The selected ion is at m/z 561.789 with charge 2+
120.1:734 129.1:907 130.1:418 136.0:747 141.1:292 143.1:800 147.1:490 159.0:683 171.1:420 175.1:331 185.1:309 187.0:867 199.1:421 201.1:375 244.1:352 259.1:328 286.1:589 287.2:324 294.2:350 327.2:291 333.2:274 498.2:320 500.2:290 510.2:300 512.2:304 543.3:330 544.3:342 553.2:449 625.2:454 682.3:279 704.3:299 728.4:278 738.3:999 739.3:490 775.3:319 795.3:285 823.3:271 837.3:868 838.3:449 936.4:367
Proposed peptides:
  GEVVLDSEFK [near certain]
Modified residues: none; Intensity explained: 51%; Cleavages seen: 7 of 9; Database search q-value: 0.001; Source protein: Glycosyl hydrolase family 13 catalytic domain-containing protein (A0A913XXK1); Location: 498-507; Protein's organism: Exaiptasia diaphana; Residues the ladder does not order: G1-E2, S7-E8
Interpreted peaks: {"120.1": "Imm-F", "129.1": "y1-H2O", "147.1": "y1", "159.0": "a2", "187.0": "b2", "286.1": "b3", "294.2": "y2", "498.2": "b5", "510.2": "y4", "625.2": "y5", "682.3": "b7-H2O", "738.3": "y6", "739.3": "y6 M+1", "837.3": "y7", "838.3": "y7 M+1", "936.4": "y8"}

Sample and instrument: Source species: Exaiptasia diaphana. Recorded for this sample: material: host tissue fraction (symbionts removed). The protease used was trypsin. Data were collected with HCD fragmentation on Orbitrap Fusion Lumos. MS2 resolution: low (0.5 m/z tolerance).